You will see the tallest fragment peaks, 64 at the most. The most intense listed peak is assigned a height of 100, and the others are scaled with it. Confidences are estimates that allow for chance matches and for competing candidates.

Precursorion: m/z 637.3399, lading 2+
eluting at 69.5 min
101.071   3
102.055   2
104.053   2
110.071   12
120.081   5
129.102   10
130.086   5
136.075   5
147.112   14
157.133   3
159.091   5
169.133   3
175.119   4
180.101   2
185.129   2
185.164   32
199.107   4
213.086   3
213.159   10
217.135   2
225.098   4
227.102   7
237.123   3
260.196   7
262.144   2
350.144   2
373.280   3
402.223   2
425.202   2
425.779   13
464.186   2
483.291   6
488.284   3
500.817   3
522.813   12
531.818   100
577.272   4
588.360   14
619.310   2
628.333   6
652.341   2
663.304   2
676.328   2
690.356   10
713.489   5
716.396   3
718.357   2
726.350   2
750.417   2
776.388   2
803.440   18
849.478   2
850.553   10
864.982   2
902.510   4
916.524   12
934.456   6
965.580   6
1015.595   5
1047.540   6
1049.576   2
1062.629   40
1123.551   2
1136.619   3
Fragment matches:
147.11  y1
262.14  y2
425.20  y3
1049.58  y9
1136.62  y10
225.10  b2
750.42  b7
849.48  b8
129.10  y1-H2O
130.09  y1-NH3
619.31  b6-H2O
628.33  prec-H2O++
102.06  E immonium
110.07  H immonium
136.08  Y immonium
Proposed sequence: HSILEGLVYDK (90%)
Elemental formula: C58H92N14O18; Monoisotopic mass: 1272.6714 Da; Error: -4.8 ppm; Bond coverage: 6 of 10; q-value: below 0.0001; Precursor neutral mass: 1272.665 Da; Residues the ladder does not order: I3-L7
Probable co-eluting peptide: VLPDHNLLLIK (2+), giving b2 213.16, y2 260.20, y3 373.28, y6 713.49, y7 850.55, b8 902.51, y8 965.58, b9 1015.60, y9 1062.63

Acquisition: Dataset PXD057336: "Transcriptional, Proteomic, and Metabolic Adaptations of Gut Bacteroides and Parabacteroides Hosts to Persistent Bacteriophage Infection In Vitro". Pellets and lyophilized supernatants were lysed in SDS/TEAB, reduced with DTT, alkylated with IAA and trypsin-digested on S-Trap columns. 1D nanoLC-MS/MS ran on a 75 cm C18 column with a 140 min gradient on an Orbitrap Exploris 480, top-15 DDA. The peptides come from proteins digested with trypsin. MS instrument: Orbitrap Exploris 480 | fragmentation: HCD.